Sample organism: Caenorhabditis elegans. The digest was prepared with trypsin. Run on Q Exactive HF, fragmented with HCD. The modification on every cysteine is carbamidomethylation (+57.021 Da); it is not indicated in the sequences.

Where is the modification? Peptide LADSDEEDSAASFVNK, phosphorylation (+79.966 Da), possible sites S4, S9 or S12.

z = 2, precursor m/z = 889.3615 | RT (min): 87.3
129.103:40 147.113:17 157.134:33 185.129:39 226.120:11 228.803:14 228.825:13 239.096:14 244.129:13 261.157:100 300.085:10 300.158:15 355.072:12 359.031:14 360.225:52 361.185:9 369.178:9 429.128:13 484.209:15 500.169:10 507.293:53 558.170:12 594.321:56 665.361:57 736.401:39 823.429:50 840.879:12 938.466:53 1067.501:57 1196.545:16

y8 at 823.429, y9 at 938.466 and y10 at 1067.501 will fit S4 but will not fit S9. Localization to S4 is in line with y5 at 594.321, y6 at 665.361 and y10 at 1067.501; localization to S12 is not. Site assignment: S4 (LADS(ph)DEEDSAASFVNK).

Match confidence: confident
Peak labels: 147.113 (y1) | 261.157 (y2) | 360.225 (y3) | 507.293 (y4) | 594.321 (y5) | 665.361 (y6) | 736.401 (y7) | 823.429 (y8) | 938.466 (y9) | 1067.501 (y10) | 1196.545 (y11) | 185.129 (b2) | 300.158 (b3) | 129.103 (y1-H2O) | 244.129 (y2-NH3) | 369.178 (b4-H3PO4) | 484.209 (b5-H3PO4) | 157.134 (a2) | 361.185 (int FVN)